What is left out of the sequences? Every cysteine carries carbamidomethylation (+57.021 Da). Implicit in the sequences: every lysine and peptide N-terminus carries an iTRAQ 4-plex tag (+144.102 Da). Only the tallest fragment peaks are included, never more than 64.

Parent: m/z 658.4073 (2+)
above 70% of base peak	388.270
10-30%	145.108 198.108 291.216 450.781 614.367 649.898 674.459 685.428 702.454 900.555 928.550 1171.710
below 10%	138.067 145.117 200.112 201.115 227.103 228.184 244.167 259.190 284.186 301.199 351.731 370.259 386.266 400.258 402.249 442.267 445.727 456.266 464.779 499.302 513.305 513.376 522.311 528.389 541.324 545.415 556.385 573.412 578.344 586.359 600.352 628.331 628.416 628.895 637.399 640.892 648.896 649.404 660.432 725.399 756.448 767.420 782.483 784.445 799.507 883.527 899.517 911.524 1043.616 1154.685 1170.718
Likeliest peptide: RKEPEPK [fairly high, 95%]
Chemical formula: C50[13C]9H102N15[15N]3O15 | Calculated mass: 1314.7985 Da | Precursor mass error: +1.2 ppm | Matched intensity: 63% | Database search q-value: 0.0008 | Source protein: Flap endonuclease 1 (FEN1, P39748) | Organism: Homo sapiens | Precursor neutral mass: 1314.800 Da | Order not shown by the fragments: R1-K2
Peak labels: internal EP = 227.103; y1 = 291.216; y2-H2O = 370.259; y2 = 388.270; b4^2 = 400.258; internal KE = 402.249; b5-NH3^2 = 456.266; b5^2 = 464.779; y3-H2O = 499.302; b6^2 = 513.305; a2 = 545.415; b2-NH3 = 556.385; b2 = 573.412; y4 = 614.367; parent-H2O^2 = 649.404; parent-NH3^2 = 649.898; a3 = 674.459; b3-NH3 = 685.428; b3 = 702.454; y5-H2O = 725.399; b4-NH3 = 782.483; b4 = 799.507; a5 = 900.555; b5-NH3 = 911.524; b5 = 928.550

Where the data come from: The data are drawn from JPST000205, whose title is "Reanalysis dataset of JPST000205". The biological material was derived from Homo sapiens. iTRAQ 4-plex labelled peptides from HCT116 clones, SCX fractionation, reversed-phase LC-MS/MS on LTQ Orbitrap Velos with HCD (and CID) fragmentation. Recorded for this sample: strain: HCT116; material: cells; health: colorectal cancer; itraq mix: metastatic clone (116, 117) vs non-metastatic parent clone (114, 115). The peptides result from digestion with trypsin. Spectra were acquired on LTQ Orbitrap Velos.